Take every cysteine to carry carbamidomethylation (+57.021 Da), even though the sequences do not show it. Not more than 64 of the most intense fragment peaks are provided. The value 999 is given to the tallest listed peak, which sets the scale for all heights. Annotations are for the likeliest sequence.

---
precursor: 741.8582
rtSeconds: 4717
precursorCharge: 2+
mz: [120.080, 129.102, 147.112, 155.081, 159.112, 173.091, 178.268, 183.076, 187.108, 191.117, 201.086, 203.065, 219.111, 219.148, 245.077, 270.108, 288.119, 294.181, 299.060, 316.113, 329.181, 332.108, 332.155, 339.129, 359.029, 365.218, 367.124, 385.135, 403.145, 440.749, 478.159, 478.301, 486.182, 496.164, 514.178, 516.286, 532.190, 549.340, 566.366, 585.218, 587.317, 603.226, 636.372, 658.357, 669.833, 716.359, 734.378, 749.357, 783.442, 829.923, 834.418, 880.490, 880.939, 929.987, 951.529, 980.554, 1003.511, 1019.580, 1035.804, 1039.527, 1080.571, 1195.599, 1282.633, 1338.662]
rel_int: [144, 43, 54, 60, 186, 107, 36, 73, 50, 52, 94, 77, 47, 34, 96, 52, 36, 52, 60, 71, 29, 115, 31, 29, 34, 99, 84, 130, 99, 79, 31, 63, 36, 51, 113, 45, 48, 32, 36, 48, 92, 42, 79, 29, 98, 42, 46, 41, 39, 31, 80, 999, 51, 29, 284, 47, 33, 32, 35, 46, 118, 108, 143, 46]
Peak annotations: 120.080 is imm(F); 129.102 is y1-H2O; 147.112 is y1; 173.091 is a2; 183.076 is b2-H2O; 191.117 is int. AF-CO; 201.086 is b2; 203.065 is int. SD; 219.111 is int. AF; 245.077 is int. DE; 270.108 is b3-H2O; 288.119 is b3; 294.181 is y2; 316.113 is int. DEA; 332.108 is int. SDE; 365.218 is y3; 385.135 is b4-H2O; 403.145 is b4; 440.749 is y8^2+; 478.301 is y4; 514.178 is b5-H2O; 532.190 is b5; 549.340 is y5; 585.218 is b6-H2O; 587.317 is int. PFSALA; 603.226 is b6; 636.372 is y6; 783.442 is y7; 880.490 is y8; 951.529 is y9; 1080.571 is y10; 1195.599 is y11; 1282.633 is y12
Sequence: EASDEAPFSALAFK
Probability: 99%
Elemental formula: C67H99N15O23
Share of listed intensity explained: 71%
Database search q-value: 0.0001
Precursor neutral mass: 1481.702 Da

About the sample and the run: Protease: trypsin. Spectra from LTQ Orbitrap, fragmentation method HCD.